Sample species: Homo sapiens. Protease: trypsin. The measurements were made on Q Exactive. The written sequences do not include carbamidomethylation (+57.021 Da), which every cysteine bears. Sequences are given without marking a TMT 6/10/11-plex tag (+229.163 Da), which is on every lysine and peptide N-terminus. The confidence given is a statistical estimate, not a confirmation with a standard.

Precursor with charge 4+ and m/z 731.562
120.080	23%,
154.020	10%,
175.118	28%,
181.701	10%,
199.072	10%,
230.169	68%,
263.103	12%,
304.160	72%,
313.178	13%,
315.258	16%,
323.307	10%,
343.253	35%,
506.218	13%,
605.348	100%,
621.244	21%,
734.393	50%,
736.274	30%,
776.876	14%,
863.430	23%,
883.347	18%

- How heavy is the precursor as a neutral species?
  Evaluating 4 × (m/z − 1.00728) gives 2922.219 Da.

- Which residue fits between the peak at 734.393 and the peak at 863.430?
  The difference is 129.037, which corresponds to glutamate (E), residue mass 129.043.

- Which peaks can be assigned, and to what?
  175.12: y1 | 304.16: y2 | 506.22: y4 | 621.24: y5 | 736.27: y6 | 883.35: y7 | 343.25: b1 | 605.35: b3 | 734.39: b4 | 863.43: b5 | 315.26: a1 | 263.10: internal FD | 120.08: imm. F | 230.17: intact tag

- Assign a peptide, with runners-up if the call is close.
  - LFDEEEDS[Phospho]S[Phospho]EKLFDDSDER	99%

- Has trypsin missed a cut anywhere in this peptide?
  The chain stayed uncut after K11, which makes 1.

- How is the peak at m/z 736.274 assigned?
  The m/z 736.274 peak is y6, meaning the last 6 residues (DDSDER), charge 1+.